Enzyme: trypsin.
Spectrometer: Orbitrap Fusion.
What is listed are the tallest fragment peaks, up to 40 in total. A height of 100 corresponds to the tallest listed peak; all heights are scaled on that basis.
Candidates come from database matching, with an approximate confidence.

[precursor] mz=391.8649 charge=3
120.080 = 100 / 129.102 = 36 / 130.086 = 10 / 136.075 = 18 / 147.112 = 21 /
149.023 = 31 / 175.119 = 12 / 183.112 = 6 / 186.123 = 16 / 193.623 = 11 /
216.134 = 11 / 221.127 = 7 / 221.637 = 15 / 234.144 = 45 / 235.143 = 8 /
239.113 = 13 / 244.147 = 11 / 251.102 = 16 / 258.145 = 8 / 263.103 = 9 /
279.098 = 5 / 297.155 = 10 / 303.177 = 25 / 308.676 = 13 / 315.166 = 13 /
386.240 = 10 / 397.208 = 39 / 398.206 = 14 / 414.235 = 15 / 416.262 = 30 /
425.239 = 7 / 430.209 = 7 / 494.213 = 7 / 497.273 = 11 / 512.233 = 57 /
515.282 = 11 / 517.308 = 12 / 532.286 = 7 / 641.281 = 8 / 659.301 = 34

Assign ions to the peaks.
y1 +K = 147.112, y2 +S = 234.144, y3 +Y = 397.208, y4 +D = 512.233, y5 +F = 659.301, y7++ +VT = 430.209, b2 +GK = 186.123, b3 +E = 315.166, b4 +V = 414.235, b5 +T = 515.282, b5++ = 258.145, y1-H2O = 129.102, y1-NH3 = 130.086, y2-H2O = 216.134, b3-H2O = 297.155, b5-H2O = 497.273, a4 = 386.240, YS internal = 251.102, FD internal = 263.103, DY internal = 279.098, immonium F = 120.080, immonium Y = 136.075

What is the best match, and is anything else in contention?
1. GKEVTFDYSK (confidence 99%)

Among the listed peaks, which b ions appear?
b2, b3, b4 and b5.

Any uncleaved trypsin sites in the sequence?
Cleavage was missed after K2, for a total of 1.

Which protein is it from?
Glucose-6-phosphate isomerase (pgi, C0CUR2, [Clostridium] asparagiforme), residues 16 to 25.